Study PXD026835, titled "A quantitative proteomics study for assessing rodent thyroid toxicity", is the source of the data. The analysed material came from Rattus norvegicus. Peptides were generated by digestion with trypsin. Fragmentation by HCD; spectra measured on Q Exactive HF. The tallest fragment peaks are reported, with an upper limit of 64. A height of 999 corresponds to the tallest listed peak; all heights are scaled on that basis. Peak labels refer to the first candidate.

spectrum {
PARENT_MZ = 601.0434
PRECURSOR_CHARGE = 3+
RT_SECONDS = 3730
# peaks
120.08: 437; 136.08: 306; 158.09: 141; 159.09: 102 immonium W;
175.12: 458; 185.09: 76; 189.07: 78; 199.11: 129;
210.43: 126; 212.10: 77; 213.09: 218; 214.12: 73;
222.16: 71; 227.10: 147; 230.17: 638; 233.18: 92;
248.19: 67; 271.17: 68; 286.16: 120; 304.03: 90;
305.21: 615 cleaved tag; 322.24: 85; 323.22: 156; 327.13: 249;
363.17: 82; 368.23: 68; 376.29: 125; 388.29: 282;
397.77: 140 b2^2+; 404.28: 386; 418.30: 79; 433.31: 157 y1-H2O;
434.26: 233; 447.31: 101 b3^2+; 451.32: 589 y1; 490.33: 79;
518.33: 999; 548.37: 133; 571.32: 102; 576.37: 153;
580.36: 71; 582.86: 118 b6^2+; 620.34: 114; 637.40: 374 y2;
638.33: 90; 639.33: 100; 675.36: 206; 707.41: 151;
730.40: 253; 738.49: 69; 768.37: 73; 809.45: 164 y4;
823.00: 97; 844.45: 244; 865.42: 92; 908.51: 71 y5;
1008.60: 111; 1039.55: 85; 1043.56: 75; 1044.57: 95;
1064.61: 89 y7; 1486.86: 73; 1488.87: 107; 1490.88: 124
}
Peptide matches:
1) [+304.2071]-K[+304.2071]GVVGDWK[+304.2071]: 99%
Modifications: a TMTpro tag on the N-terminus, a TMTpro tag on K1 and a TMTpro tag on K8
Share of listed intensity explained: 22%
Cleavages seen: 6 of 7
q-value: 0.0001
Source protein: Sulfotransferase 1B1 (Sult1b1, P52847)
Position in protein: 259-266
Observed mass: 1800.108 Da
Order not shown by the fragments: G5-D6